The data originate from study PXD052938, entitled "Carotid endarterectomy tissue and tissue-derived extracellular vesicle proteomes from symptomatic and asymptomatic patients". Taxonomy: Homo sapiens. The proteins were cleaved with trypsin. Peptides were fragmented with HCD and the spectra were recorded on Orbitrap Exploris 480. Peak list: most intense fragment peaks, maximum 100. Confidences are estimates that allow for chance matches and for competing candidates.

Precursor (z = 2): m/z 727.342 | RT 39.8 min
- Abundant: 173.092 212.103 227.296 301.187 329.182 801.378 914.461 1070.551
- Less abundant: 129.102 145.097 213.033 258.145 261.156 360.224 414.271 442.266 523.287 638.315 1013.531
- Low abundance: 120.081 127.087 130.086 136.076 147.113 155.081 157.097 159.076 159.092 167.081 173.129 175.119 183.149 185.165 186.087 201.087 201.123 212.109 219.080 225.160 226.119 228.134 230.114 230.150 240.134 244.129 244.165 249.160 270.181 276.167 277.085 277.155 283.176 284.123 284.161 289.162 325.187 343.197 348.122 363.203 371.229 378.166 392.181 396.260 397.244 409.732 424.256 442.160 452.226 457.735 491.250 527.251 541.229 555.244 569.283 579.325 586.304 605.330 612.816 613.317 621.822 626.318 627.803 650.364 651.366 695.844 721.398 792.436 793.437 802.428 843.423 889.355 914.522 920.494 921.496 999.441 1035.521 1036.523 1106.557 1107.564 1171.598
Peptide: AEM(+15.99)ADQAAAW(+3.99)LTR
Chance of being right: 40%
Peak assignments:
- y1 +R, 175.119
- y2 +T, 276.167
- y4 +W(+3.99)L, 579.325
- y5 +A, 650.364
- y6 +A, 721.398
- y7 +A, 792.436
- y8 +Q, 920.494
- y9 +D, 1035.521
- y10 +A, 1106.557
- b2 +AE, 201.087
- b3 +M(+15.99), 348.122
- b3-CH4SO, 284.123
- a2, 173.092
- W immonium, 159.092